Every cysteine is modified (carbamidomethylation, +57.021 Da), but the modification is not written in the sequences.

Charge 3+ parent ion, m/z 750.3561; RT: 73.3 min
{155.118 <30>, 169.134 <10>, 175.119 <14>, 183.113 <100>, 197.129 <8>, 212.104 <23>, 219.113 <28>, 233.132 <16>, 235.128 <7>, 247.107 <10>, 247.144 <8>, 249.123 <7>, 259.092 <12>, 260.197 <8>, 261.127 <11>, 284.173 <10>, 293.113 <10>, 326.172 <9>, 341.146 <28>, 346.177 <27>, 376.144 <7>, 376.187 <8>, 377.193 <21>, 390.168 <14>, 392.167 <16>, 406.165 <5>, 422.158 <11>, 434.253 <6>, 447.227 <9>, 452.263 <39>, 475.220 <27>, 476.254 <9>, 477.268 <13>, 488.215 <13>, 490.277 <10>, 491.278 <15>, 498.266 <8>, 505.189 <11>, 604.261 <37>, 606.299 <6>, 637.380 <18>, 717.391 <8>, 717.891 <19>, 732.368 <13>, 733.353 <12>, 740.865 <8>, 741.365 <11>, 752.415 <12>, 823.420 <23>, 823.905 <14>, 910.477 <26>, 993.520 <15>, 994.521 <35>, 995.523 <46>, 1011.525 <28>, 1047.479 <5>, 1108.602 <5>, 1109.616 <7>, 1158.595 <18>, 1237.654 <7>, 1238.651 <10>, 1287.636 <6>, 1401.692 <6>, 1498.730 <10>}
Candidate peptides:
1. [Delta:H(2)C(2)]-VGYEEFPNEFTSADGKPAHK (90%)
Intensity explained: 53%
Bond coverage: 13 of 19
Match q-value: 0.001
Protein: Beta-ureidopropionase (100329149, D2Y5R5)
Protein's organism: Bombyx mori
Measured neutral mass: 2248.046 Da
Order not shown by the fragments: V1-G2, S12-D14, G15-K16, P17-A18, H19-K20
Fragment matches: {"a2": 155.12, "b2": 183.11, "int PN": 212.10, "int FT": 249.12, "int EE": 259.09, "y2": 284.17, "int YE": 293.11, "int PNE": 341.15, "b3": 346.18, "int EEF": 406.17, "int YEE": 422.16, "y4-H2O": 434.25, "y9-NH3^2+": 447.23, "y4": 452.26, "b4": 475.22, "int EFPN": 488.22, "b5": 604.26, "y6": 637.38, "y14-H2O^2+": 740.87, "y14-H2O^2+ iso1": 741.37, "y9": 910.48, "y10-H2O": 993.52, "y10": 1011.53, "y11": 1158.60, "y12": 1287.64, "y13": 1401.69, "y14": 1498.73}

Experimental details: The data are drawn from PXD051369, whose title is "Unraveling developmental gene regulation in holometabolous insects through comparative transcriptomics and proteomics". Sample species: Bombyx mori. Conditions of this sample: material: whole animal; time: pupa, day 3 post-pupation; stage: pupa. Digestion was done with trypsin. MS2 spectra: HCD, acquired on Orbitrap Exploris 480.